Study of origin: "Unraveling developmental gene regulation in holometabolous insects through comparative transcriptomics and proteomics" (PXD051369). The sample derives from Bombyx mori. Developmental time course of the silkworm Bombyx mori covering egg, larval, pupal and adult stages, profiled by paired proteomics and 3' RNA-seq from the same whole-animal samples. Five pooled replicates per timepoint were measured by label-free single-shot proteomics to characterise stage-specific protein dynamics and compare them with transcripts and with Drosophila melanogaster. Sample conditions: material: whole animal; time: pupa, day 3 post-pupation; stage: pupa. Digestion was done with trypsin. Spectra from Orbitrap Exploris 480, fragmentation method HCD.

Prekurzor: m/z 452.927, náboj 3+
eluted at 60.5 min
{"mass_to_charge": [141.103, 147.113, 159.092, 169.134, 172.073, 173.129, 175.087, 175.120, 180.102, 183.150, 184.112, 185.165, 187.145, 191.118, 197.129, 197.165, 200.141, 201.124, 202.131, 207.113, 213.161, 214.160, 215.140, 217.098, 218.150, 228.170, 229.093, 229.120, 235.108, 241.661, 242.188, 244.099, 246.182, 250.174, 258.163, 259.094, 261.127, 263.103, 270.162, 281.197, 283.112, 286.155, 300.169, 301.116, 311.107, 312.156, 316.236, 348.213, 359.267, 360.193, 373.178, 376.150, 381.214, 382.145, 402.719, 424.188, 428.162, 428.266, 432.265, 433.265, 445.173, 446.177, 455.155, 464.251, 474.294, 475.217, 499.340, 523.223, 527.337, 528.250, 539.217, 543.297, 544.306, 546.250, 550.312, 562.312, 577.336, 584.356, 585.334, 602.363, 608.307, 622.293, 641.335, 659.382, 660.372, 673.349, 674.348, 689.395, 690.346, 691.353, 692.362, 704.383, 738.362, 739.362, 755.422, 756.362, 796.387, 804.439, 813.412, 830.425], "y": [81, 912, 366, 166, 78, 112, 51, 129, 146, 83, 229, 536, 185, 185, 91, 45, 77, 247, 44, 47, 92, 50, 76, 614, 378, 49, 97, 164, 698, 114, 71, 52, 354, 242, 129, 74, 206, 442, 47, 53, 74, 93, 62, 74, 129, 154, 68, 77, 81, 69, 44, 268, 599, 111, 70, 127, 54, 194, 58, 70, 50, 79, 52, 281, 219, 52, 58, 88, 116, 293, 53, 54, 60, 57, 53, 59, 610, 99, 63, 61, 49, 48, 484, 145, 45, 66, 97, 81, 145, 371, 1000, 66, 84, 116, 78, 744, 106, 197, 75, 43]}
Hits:
* KLWVGNGQDIVK (99%)
Molecular formula: C62H101N17O17
Calculated mass: 1355.7561 Da
Intensity explained: 17%
Bonds covered: 10 of 11
Observed mass: 1355.759 Da
Residues the ladder does not order: K1-L2
Fragment assignments: y(1) = 147.113; immonium W = 159.092; y(2)-H2O = 228.170; b(2) = 242.188; y(2) = 246.182; y(3) = 359.267; b(3) = 428.266; y(4) = 474.294; a(4) = 499.340; b(4) = 527.337; b(5) = 584.356; y(6) = 659.382; b(7) = 755.422; y(8)-NH3 = 813.412